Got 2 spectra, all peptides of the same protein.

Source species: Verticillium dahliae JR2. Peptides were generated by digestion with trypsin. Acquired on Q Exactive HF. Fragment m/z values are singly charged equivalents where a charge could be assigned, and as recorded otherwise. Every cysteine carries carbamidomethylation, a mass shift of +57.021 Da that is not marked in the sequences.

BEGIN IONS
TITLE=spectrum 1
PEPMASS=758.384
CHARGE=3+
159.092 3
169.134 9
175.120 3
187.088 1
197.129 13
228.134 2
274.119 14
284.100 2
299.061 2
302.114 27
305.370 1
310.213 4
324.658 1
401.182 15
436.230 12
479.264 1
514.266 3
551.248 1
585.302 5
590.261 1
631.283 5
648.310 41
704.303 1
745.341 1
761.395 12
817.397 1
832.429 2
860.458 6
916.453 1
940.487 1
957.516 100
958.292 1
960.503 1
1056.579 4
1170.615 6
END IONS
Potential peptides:
1. DWVLACSSALNVPVIPDFNR (prob. 0.99)
Fragment ions: immonium W at 159.092 | VP-28 internal at 169.134 | y1 at 175.120 | VP internal at 197.129 | LN internal at 228.134 | a2 at 274.119 | b2-18 at 284.100 | b2 at 302.114 | PVI internal at 310.213 | y5^2 at 324.658 | b3 at 401.182 | y3 at 436.230 | y8^2 at 479.264 | b4 at 514.266 | y4 at 551.248 | b5 at 585.302 | y5-17 at 631.283 | y5 at 648.310 | b6 at 745.341 | y6 at 761.395 | y7 at 860.458 | y8-17 at 940.487 | y8 at 957.516 | y9 at 1056.579 | y10 at 1170.615

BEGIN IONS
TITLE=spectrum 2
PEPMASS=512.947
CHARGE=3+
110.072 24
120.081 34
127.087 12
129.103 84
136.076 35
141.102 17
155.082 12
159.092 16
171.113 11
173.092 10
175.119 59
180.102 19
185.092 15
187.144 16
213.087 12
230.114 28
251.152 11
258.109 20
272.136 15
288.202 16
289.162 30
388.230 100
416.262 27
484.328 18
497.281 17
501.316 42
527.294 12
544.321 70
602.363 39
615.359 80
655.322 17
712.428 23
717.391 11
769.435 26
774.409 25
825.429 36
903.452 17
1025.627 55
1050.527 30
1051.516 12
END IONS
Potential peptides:
1. LM[+15.9949]LHSGLGPAQQLR (prob. 0.99)
Fragment ions: immonium H at 110.072 | y1 at 175.119 | y2 at 288.202 | y3 at 416.262 | y4-17 at 527.294 | y4 at 544.321 | y5 at 615.359 | b6 at 655.322 | y7 at 769.435 | b8 at 825.429

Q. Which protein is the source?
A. Glucose-methanol-choline oxidoreductase N-terminal domain-containing protein (BJF96_g7313, A0A2J8FBV7).

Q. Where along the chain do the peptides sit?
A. DWVLACSSALNVPVIPDFNR (155-174), LMLHSGLGPAQQLR (272-285).

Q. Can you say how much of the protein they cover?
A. Covered residues: 34/557 (6%).